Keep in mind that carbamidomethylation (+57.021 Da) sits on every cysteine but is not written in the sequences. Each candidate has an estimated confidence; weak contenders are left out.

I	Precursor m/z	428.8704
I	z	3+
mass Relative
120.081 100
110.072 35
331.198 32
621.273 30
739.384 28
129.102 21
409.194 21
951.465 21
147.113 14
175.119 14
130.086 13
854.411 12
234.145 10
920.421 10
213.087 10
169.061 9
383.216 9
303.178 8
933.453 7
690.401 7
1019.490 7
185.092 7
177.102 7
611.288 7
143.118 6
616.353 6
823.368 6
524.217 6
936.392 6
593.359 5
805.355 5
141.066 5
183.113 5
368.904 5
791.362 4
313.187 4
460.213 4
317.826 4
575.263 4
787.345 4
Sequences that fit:
#1 EGFPDHRDPSK	firm
Molecular formula: C55H81N17O19
Monoisotopic mass: 1283.5895 Da
Matched intensity: 75%
Measured neutral mass: 1283.589 Da
Order not fixed by the main ion series: E1-F3, H6-D8
Matched peaks: 147.113: y1 | 234.145: y2 | 331.198: y3 | 739.384: y6 | 854.411: y7 | 951.465: y8 | 317.826: y8+++ | 129.102: y1-H2O | 130.086: y1-NH3 | 313.187: y3-H2O | 933.453: y8-H2O | 169.061: b2-H2O | 936.392: b8-H2O | 185.092: internal-PS | 213.087: internal-PD | 409.194: internal-DHR | 524.217: internal-DHRD | 621.273: internal-PDHRD | 110.072: immonium H | 120.081: immonium F

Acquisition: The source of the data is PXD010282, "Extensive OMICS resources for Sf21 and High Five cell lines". The study's record names Spodoptera frugiperda and Trichoplusia ni. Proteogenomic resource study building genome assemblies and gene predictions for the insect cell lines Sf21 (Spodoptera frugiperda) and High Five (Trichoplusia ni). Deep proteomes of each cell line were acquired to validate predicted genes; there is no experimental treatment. Sample conditions: strain: Sf21; material: cells; extract: tryptic peptides, high pH reversed-phase prefractionated; method: MaxQuant Andromeda peak list, HCD FTMS. Protease for the digest: trypsin. Where isotope peaks gave a fragment's charge, it was converted to its singly charged m/z.